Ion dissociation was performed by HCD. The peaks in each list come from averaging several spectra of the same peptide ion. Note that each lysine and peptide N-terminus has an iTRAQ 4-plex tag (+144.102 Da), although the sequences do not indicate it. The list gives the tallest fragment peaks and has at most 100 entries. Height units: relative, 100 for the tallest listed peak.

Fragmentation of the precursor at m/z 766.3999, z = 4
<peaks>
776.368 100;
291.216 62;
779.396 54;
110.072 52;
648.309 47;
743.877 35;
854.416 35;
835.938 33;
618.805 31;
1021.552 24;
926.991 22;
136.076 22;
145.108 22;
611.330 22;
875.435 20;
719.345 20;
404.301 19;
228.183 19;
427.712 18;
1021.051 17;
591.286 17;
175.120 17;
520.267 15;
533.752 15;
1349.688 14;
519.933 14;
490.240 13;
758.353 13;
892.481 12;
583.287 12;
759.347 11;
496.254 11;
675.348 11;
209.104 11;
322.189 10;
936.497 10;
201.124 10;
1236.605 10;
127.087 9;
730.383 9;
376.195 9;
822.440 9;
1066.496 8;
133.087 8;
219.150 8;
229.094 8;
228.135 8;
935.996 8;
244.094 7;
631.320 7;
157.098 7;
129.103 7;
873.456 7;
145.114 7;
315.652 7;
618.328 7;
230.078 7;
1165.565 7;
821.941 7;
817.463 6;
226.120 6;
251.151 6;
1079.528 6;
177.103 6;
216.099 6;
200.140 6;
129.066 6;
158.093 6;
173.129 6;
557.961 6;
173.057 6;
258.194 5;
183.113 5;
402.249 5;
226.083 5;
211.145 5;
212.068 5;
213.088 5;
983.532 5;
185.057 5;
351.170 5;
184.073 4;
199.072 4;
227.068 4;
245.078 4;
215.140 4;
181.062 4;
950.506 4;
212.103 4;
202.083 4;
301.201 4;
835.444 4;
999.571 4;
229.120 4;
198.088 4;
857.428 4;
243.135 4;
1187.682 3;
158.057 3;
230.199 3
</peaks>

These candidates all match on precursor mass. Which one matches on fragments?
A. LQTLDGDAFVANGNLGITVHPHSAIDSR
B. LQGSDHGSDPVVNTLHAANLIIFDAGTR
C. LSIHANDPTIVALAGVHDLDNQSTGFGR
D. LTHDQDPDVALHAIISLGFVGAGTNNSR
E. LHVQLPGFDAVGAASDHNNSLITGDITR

Answer: D
Looking at matched b and y ions, we get 3 for A, 5 for B, 2 for C, 29 for D and 2 for E.

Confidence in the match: 99%
Fragment matches: 110.07 Imm-H, 129.07 internal-GA, 129.10 internal-VG-CO, 145.11 tag ion, 157.10 internal-VG, 158.09 y1-NH3, 173.13 internal-IS-CO, 175.12 y1, 183.11 internal-IS-H2O, 184.07 internal-NS-H2O, 198.09 internal-TN-H2O, 201.12 internal-IS, 202.08 internal-NS, 209.10 internal-HA, 213.09 internal-DP, 216.10 internal-TN, 228.14 internal-VGA, 229.09 internal-NN, 230.20 a1, 244.09 internal-DQ, 251.15 internal-LH, 258.19 b1, 315.65 y6-H2O++, 322.19 internal-ALH, 351.17 y7-H2O++, 376.20 y3, 427.71 b6++, 490.24 y4, 496.25 b12+++, 519.93 b13+++, 520.27 b13+++ iso1, 533.75 b8++, 583.29 b9++, 591.29 y5, 611.33 b4, 618.81 b10++, 631.32 y13-H2O++, 648.31 y6, 675.35 b11++, 719.35 y7, 743.88 b12++, 758.35 y8-H2O, 759.35 y8-NH3, 776.37 y8, 779.40 b13++, 835.94 b14++, 854.42 b6, 875.44 y9, 892.48 b15++, 926.99 b16-H2O++, 936.00 b16++, 936.50 b16++ iso1, 983.53 b17-H2O++, 1021.05 b18++, 1021.55 b18++ iso1, 1066.50 b8, 1079.53 y11, 1165.57 b9, 1236.61 b10, 1349.69 b11